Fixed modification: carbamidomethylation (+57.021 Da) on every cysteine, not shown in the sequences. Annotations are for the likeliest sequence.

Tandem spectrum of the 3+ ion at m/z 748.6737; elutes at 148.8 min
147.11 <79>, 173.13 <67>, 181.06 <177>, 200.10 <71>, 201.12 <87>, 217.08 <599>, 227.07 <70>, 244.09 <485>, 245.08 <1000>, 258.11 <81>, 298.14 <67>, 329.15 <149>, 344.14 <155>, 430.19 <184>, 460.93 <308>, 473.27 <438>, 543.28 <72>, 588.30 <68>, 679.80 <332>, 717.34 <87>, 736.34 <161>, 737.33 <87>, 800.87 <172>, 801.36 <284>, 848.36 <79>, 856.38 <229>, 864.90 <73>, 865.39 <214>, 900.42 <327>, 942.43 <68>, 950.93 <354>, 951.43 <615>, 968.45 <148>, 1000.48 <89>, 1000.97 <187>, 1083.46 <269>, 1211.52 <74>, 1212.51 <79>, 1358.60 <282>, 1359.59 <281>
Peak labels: y1 (147.11), int(AQ) (200.10), y2-NH3 (201.12), a2 (217.08), b2-H2O (227.07), int(QD) (244.09), b2 (245.08), int(QE) (258.11), int(AQE) (329.15), b3 (344.14), int(TAQE) (430.19), y5 (473.27), y6 (588.30), y12^2 (679.80), y7 (717.34), y13^2 (736.34), y14^2 (800.87), y15-NH3^2 (856.38), y15^2 (864.90), y16^2 (900.42), y17-NH3^2 (942.43), y17^2 (950.93), y17^2+i (951.43), y9 (968.45), y18^2 (1000.48), y10 (1083.46), y11 (1211.52), y11+i (1212.51), y12 (1358.60)
Possible peptides:
1. DQ(deam)VTAQEIFQDNHEDGPTAK, probability 95%
PTMs: deamidation on Q2; Elemental formula: C94H142N26O38; Precursor error: +0.6 ppm; Explained intensity: 79%; Cleavages seen: 14 of 19; From protein: X-ray repair cross-complementing protein 5 (XRCC5, P13010); Residues: 546-565; Protein's organism: Homo sapiens; Neutral mass: 2242.999 Da

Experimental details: organism=Homo sapiens. SILAC arginine labelling, urea lysis, 1:1 mixing, Lys-C and trypsin digestion, HILIC peptide fractionation, nano reversed-phase C18 50 cm column LC-MS/MS on a Q Exactive, Top10 data-dependent acquisition. Recorded for this sample: strain: U2OS; material: whole cell lysate; method: SILAC (light vs heavy arginine), Q Exactive Top10 DDA. Protease: trypsin. Ion dissociation was performed by HCD.